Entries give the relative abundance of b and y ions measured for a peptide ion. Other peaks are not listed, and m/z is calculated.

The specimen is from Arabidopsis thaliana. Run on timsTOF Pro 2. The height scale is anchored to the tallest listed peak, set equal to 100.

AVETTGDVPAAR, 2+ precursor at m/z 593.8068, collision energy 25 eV
414.246|100 [y4+] 685.363|11 [y7+] 786.410|49 [y8+] 887.458|73 [y9+] 1016.501|78 [y10+]

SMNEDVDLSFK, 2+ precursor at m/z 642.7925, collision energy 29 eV
333.123|100 [b3+] 381.213|68 [y3+] 462.165|32 [b4+] 494.297|78 [y4+] 577.192|71 [b5+] 609.324|87 [y5+] 708.393|54 [y6+] 791.288|60 [b7+] 823.420|99 [y7+] 952.462|47 [y8+]
1066.505|84 [y9+]

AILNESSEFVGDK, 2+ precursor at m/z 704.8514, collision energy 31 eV
319.161|77 [y3+] 418.230|72 [y4+] 781.373|67 [y7+] 997.447|78 [y9+] 1111.490|100 [y10+] 1224.574|43 [y11+]